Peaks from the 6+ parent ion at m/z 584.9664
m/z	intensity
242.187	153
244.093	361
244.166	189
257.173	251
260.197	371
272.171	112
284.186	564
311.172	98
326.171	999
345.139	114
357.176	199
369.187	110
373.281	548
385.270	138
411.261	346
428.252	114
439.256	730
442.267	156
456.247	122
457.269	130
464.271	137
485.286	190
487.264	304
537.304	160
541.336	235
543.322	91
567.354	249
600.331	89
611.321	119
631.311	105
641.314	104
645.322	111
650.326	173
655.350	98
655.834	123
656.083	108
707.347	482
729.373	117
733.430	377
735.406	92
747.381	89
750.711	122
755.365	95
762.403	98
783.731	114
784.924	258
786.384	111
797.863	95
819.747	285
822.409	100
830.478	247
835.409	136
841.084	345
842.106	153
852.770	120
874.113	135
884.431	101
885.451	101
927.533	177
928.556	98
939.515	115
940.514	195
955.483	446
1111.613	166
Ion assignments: 260.20: y2+ +IK, 537.30: y4+ +NY, 733.43: y6+ +PV, 830.48: y7+ +P, 927.53: y8+ +P, 464.27: y8++, 1111.61: y10+ +PS, 784.92: y14++, 750.71: y19+++, 783.73: y20+++ +V, 841.08: y22+++ +GD, 874.11: y23+++ +V, 242.19: b2+ +LK, 442.27: b4+ +EA, 541.34: b5+ +V, 244.09: int GGE, 311.17: int PVN, 345.14: int TGGE, 369.19: int RDP, 428.25: int KEAV
Best match: LKEAVTGGEVGDVHM[Oxidation]M[Oxidation]HIVSRDPSPPPVNYIK, probability 90%
Mods: oxidation on M15 and oxidation on M16; Molecular formula: C153H246N42O48S2; Intensity explained: 30%; Cleavages seen: 14 of 31; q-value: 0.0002; Protein: Inositol 2-dehydrogenase (Esi_0022_0162, D8LIK6); Residues: 135-166; Stretches of unproven order: L1-K2, E3-A4, T6-E9, G11-D12, H14-I18, V19-D22, P23-S24, P27-V28, N29-Y30, I31-K32

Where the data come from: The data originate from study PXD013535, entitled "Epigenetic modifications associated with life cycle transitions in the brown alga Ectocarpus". Sample species: Ectocarpus siliculosus. Sample conditions: strain: Ec32; material: histones from isolated nuclei; extract: acid-extracted histones, SDS-PAGE gel band, protease digest. Proteins were cut into peptides with trypsin. Tandem mass spectra were obtained on Q Exactive HF-X by means of HCD fragmentation.